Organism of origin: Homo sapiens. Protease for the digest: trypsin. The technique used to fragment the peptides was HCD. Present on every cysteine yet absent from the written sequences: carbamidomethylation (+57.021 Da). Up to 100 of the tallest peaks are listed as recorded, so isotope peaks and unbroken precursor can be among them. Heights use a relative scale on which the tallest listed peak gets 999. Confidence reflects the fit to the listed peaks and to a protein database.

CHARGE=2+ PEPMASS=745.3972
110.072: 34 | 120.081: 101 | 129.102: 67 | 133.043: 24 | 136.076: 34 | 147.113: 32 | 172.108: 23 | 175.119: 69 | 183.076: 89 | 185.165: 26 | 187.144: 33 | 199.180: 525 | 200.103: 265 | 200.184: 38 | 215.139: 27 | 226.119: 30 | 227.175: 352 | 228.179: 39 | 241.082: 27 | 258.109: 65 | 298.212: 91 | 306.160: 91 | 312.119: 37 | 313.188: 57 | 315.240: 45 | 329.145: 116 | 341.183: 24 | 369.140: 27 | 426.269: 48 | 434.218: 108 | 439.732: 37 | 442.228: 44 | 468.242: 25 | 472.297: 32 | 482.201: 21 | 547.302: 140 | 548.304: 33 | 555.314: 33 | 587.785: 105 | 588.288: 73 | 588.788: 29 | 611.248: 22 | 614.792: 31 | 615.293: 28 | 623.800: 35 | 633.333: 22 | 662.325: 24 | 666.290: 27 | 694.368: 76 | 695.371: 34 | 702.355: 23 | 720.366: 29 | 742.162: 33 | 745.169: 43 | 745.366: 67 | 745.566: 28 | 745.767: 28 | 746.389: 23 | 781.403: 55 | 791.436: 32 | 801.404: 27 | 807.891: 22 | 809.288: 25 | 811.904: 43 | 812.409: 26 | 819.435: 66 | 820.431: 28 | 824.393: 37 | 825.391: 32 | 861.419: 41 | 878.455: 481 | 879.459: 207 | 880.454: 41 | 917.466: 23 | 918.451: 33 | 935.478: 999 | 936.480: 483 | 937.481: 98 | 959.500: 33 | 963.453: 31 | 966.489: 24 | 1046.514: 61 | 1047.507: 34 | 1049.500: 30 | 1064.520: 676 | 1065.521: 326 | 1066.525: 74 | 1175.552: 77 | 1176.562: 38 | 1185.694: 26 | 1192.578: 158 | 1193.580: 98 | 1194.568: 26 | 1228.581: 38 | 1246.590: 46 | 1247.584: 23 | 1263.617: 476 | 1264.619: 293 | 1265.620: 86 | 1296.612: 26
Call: LIAQEGPSFLQMR
Confidence in the match: 99%
PTMs: none
Theoretical neutral mass: 1488.7759 Da
Share of listed intensity explained: 81%
From protein: Zinc finger protein Rlf (RLF, Q13129)
Position in protein: 206-218
Measured neutral mass: 1488.780 Da
Residues the ladder does not order: none
Annotated peaks: [(175.119, "y1"), (306.160, "y2"), (434.218, "y3"), (547.302, "y4"), (694.368, "y5"), (781.403, "y6"), (878.455, "y7"), (439.732, "y7++"), (935.478, "y8"), (468.242, "y8++"), (1064.520, "y9"), (1192.578, "y10"), (1263.617, "y11"), (227.175, "b2"), (298.212, "b3"), (426.269, "b4"), (555.314, "b5"), (917.466, "y8-H2O"), (918.451, "y8-NH3"), (1046.514, "y9-H2O"), (1175.552, "y10-NH3"), (587.785, "y10-H2O++"), (1246.590, "y11-NH3"), (623.800, "y11-NH3++"), (199.180, "a2"), (172.108, "int(AQ-CO)"), (200.103, "int(AQ)"), (258.109, "int(QE)"), (313.188, "int(IAQ)"), (329.145, "int(AQE)"), (442.228, "int(IAQE)"), (120.081, "immonium F"), (200.184, "a2 13C"), (228.179, "b2 13C"), (548.304, "y4 13C"), (588.288, "y10-H2O++ 13C"), (588.788, "y10-H2O++ 13C2"), (695.371, "y5 13C"), (879.459, "y7 13C"), (936.480, "y8 13C"), (937.481, "y8 13C2"), (1065.521, "y9 13C"), (1066.525, "y9 13C2"), (1176.562, "y10-NH3 13C"), (1193.580, "y10 13C"), (1247.584, "y11-NH3 13C"), (1264.619, "y11 13C"), (1265.620, "y11 13C2")]